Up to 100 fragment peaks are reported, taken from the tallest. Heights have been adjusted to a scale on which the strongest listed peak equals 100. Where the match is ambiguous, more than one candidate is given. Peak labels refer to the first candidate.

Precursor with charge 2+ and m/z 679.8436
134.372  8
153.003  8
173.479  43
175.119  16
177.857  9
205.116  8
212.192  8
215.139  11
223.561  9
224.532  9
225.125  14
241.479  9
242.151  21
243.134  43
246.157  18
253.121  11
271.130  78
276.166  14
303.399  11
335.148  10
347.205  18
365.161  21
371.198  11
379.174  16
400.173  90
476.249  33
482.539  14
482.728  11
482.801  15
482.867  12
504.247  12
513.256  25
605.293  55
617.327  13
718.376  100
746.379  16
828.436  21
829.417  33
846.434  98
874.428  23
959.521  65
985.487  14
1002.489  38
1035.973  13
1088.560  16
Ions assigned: 175.119 y1 +R, 276.166 y2 +T, 347.205 y3 +A, 476.249 y4 +E, 605.293 y5 +E, 718.376 y6 +L, 846.434 y7 +Q, 959.521 y8 +L, 1088.560 y9 +E, 271.130 b2 +[+27.9949]-EL, 400.173 b3 +E, 513.256 b4 +L, 253.121 b2-H2O, 243.134 a2, 242.151 internal-LQ
Peptide candidates:
- [+27.9949]-ELELQLEEATR, 0.90
Modifications: formylation on the N-terminus
Molecular formula: C57H95N15O23
Theoretical neutral mass: 1357.6725 Da
Mass error: +0.1 ppm
Backbone bonds with an ion: 9 of 10
Species: Mytilus edulis

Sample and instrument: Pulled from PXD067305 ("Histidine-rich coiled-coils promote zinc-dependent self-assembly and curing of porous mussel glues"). Species sampled: Mytilus edulis. Gel bands reduced with DTT, alkylated with iodoacetic acid, trypsin digested; nano-LC on Acclaim PepMap C18, 3 h 2-35% acetonitrile gradient; Orbitrap Fusion, MS1 120,000 resolution, HCD MS2 at top speed. The enzyme used for digestion was trypsin. These spectra were measured on Orbitrap Fusion.